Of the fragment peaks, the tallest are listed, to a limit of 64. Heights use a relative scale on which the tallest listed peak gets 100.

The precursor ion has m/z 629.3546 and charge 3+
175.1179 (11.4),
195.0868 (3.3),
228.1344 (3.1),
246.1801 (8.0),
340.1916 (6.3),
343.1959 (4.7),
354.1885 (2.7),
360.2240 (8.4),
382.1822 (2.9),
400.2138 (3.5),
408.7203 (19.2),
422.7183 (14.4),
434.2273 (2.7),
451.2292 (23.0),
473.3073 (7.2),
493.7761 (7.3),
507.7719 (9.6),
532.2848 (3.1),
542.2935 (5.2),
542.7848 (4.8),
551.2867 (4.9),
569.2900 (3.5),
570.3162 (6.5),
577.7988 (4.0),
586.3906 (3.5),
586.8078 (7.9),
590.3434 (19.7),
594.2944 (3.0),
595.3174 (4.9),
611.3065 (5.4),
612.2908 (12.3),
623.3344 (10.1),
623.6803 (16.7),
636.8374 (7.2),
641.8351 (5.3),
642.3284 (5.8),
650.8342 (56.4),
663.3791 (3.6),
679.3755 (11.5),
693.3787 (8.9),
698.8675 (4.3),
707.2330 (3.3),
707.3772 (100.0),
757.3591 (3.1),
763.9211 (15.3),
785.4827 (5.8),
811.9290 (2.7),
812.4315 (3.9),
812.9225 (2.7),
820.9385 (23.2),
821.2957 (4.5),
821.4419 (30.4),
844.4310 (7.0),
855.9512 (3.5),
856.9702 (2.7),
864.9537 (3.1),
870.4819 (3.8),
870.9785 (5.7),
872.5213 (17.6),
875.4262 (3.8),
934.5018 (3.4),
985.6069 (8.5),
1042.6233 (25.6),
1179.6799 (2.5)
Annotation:
* 246.1801 = y2 +VK
* 360.2240 = y3 +N
* 473.3073 = y4 +L
* 586.3906 = y5 +I
* 785.4827 = y7 +AQ
* 872.5213 = y8 +S
* 985.6069 = y9 +L
* 1042.6233 = y10 +G
* 1179.6799 = y11 +H
* 590.3434 = y11++
* 570.3162 = b4
* 707.3772 = b5 +H
* 354.1885 = b5++
* 844.4310 = b6 +H
* 422.7183 = b6++
* 451.2292 = b7++ +G
* 507.7719 = b8++ +L
* 551.2867 = b9++ +S
* 586.8078 = b10++ +A
* 650.8342 = b11++ +Q
* 763.9211 = b13++ +IL
* 820.9385 = b14++ +N
* 870.4819 = b15++ +V
* 343.1959 = y3-NH3
* 577.7988 = b10-H2O++
* 641.8351 = b11-H2O++
* 642.3284 = b11-NH3++
* 698.8675 = b12-NH3++
* 811.9290 = b14-H2O++
* 812.4315 = b14-NH3++
* 679.3755 = a5
* 623.6803 = prec-NH3+++
* 195.0868 = HG internal
* 228.1344 = LN internal
* 821.4419 = b14++ isotope
* 870.9785 = b15++ isotope
Best match: LRNWHHGLSAQILNVK
Estimated confidence: near certain, 99%
Alternatives: n/a
Mods: none
Theoretical neutral mass: 1885.0435 Da
Protein's organism: Mus musculus
Neutral mass: 1885.042 Da
Residues the ladder does not order: L1-W4

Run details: Taxon: Mus musculus. The sample: material: tibialis anterior muscle (pooled); extract: diGly (K-ε-GG) ubiquitin remnant peptide enrichment. Digestion of the proteins employed trypsin. Fragmentation by HCD; spectra measured on Orbitrap Fusion Lumos.